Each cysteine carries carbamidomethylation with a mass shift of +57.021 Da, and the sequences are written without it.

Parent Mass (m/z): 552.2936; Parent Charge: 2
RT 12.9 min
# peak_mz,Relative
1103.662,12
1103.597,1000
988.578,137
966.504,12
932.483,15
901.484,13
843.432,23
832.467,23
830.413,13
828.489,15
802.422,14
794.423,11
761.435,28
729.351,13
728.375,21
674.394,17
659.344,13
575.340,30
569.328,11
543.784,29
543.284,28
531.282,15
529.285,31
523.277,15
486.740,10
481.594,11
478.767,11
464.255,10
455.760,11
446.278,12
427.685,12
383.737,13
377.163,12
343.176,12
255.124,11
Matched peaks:
- y4+, 446.28
- y6+, 674.39
- y7+, 761.44
- y8+, 832.47
- y9+, 988.58
- b3+, 343.18
- b5+, 529.29
- b8+, 830.41
- a8+, 802.42
- precursor-NH3++, 543.78
- precursor+, 1103.60
Hits: {"DRASVEATVR": 0.90}
Formula: C44H78N16O17; Monoisotopic mass: 1102.5731 Da; Precursor error: -0.4 ppm; Cleavages seen: 7 of 9; Source protein: Zinc finger CCCH domain-containing protein 32 (At2g47850, Q84W91); Measured neutral mass: 1102.573 Da; Stretches of unproven order: A7-T8, V9-R10

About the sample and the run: Biological source: Arabidopsis thaliana. Recorded for this sample: material: seedlings; time: 10 days; extract: anti-GFP immunoprecipitation. Peptides were produced with trypsin as the protease. MS/MS on timsTOF Pro, fragmentation by CID.